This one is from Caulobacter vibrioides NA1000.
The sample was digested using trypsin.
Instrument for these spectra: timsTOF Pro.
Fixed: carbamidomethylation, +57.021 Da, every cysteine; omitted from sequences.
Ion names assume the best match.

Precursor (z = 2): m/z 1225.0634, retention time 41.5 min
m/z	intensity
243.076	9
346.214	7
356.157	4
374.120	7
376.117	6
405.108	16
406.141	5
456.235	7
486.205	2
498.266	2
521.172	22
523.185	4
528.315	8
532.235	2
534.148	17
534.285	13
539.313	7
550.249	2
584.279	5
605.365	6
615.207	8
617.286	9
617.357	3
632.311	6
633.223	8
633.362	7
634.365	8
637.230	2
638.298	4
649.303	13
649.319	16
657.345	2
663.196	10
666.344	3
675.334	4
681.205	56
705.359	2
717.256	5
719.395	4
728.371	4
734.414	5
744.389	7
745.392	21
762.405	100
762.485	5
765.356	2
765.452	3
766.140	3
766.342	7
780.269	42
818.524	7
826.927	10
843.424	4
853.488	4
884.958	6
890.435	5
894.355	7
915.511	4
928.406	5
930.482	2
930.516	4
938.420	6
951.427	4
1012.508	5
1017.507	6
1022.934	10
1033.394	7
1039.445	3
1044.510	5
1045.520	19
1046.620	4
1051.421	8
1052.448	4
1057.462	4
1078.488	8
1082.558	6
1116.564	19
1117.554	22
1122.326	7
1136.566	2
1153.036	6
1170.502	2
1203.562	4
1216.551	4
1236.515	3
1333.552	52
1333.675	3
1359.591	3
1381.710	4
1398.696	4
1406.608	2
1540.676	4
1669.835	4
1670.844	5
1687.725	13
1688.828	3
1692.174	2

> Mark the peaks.
406.141 [y3] | 521.172 [y4] | 681.205 [y5] | 780.269 [y6] | 1051.421 [y9] | 1236.515 [y11] | 1333.552 [y12] | 1687.725 [y16] | 534.285 [b5] | 633.362 [b6] | 762.405 [b7] | 1045.520 [b10] | 1116.564 [b11] | 1398.696 [b14] | 1669.835 [b17] | 663.196 [y5-18] | 1033.394 [y9-18] | 744.389 [b7-18] | 605.365 [a6] | 1216.551 [p-17^2+] | 374.120 [internal-DEE] | 405.108 [internal-CDE] | 534.148 [internal-CDEE] | 1670.844 [b17 M+1]

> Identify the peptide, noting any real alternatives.
VLSSFVEPGEAPGQGTIVCDEEE
ID confidence: near certain

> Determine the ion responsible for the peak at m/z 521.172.
The peak at m/z 521.172 is the ion y4, which here means the last 4 residues (DEEE), charge 1+.

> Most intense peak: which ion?
mz=762.405; ion=b7; description=the first 7 residues (VLSSFVE), charge 1+

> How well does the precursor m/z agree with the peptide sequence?
The deviation from the calculated m/z of 1225.0574 is +4.9 ppm.

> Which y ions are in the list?
y3, y4, y5, y6, y9, y11, y12 and y16.